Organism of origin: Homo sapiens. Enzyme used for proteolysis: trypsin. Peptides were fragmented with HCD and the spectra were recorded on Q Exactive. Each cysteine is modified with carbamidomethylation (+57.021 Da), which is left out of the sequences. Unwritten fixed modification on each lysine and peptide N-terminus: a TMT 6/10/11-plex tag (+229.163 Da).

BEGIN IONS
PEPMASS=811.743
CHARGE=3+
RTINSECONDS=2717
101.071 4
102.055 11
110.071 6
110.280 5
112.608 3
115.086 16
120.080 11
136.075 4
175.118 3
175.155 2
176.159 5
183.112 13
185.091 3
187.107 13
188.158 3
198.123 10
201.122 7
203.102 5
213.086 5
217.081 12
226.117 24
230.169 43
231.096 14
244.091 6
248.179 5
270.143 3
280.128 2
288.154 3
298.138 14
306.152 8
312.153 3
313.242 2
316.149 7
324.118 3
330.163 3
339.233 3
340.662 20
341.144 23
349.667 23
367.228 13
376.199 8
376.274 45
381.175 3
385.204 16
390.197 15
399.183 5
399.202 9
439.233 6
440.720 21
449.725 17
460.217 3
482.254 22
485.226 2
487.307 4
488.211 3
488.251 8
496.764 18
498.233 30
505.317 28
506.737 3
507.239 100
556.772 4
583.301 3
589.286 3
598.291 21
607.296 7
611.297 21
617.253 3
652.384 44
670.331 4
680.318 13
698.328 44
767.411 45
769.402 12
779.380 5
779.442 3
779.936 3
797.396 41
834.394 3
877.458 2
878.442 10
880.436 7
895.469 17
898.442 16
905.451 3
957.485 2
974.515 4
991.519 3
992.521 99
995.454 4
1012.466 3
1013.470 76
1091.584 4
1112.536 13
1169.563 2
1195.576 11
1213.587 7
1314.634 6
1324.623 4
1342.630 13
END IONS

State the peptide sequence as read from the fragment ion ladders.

Neutral precursor mass: 2432.207 Da, from m/z 811.743 at charge 3+.

The y ions, taken from the C-terminus, build up from water plus a proton (19.018):
y1 376.274: +357.256 = K(+229.16)
y2 505.317: +129.043 = E
y3 652.384: +147.067 = F
y4 767.411: +115.027 = D
y5 895.469: +128.058 = Q
y6 992.521: +97.052 = P
y7 1091.584: +99.063 = V
Last y ion to MH+: 1341.63 = residues not identified by this step

b ladder (N-terminus first), start = proton (1.007):
b1 367.228: +366.221 = H with the terminal +229.16
b2 482.254: +115.026 = D
b3 611.297: +129.043 = E
b4 698.328: +87.031 = S
b5 797.396: +99.068 = V
b6 898.442: +101.046 = T
b7 1013.470: +115.028 = D
b8 1112.536: +99.066 = V
b9 1213.587: +101.051 = T
b10 1342.630: +129.043 = E

The matched peptide reads HDESVTDVTEVPQDFEK and has a calculated mass of 2432.211 Da.

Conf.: high
Labelled peaks:
* 376.274 = y1
* 505.317 = y2
* 652.384 = y3
* 767.411 = y4
* 895.469 = y5
* 992.521 = y6
* 496.764 = y6(2+)
* 1091.584 = y7
* 367.228 = b1
* 482.254 = b2
* 611.297 = b3
* 306.152 = b3(2+)
* 698.328 = b4
* 349.667 = b4(2+)
* 797.396 = b5
* 399.202 = b5(2+)
* 898.442 = b6
* 449.725 = b6(2+)
* 1013.470 = b7
* 507.239 = b7(2+)
* 1112.536 = b8
* 556.772 = b8(2+)
* 1213.587 = b9
* 607.296 = b9(2+)
* 1342.630 = b10
* 487.307 = y2-H2O
* 877.458 = y5-H2O
* 878.442 = y5-NH3
* 439.233 = y5-H2O(2+)
* 974.515 = y6-H2O
* 488.251 = y6-NH3(2+)
* 680.318 = b4-H2O
* 340.662 = b4-H2O(2+)
* 779.380 = b5-H2O
* 390.197 = b5-H2O(2+)
* 880.436 = b6-H2O
* 440.720 = b6-H2O(2+)
* 995.454 = b7-H2O
* 498.233 = b7-H2O(2+)
* 1195.576 = b9-H2O
* 598.291 = b9-H2O(2+)
* 1324.623 = b10-H2O
* 339.233 = a1
* 583.301 = a3
* 670.331 = a4
* 769.402 = a5
* 1314.634 = a10
* 183.112 = int. VT-H2O
* 187.107 = int. SV
* 198.123 = int. PQ-CO
* 201.122 = int. VT
* 203.102 = int. TE-CO
* 213.086 = int. TE-H2O
* 217.081 = int. ES
* 226.117 = int. PQ
* 231.096 = int. TE
* 244.091 = int. QD
* 270.143 = int. SVT-H2O
* 288.154 = int. SVT
* 298.138 = int. ESV-H2O
* 312.153 = int. VTE-H2O
* 316.149 = int. ESV
* 330.163 = int. VTE
* 341.144 = int. PQD
* 488.211 = int. PQDF
* 617.253 = int. PQDFE
* 101.071 = immonium Q
* 102.055 = immonium E
* 110.071 = immonium H
* 120.080 = immonium F
* 230.169 = tag ion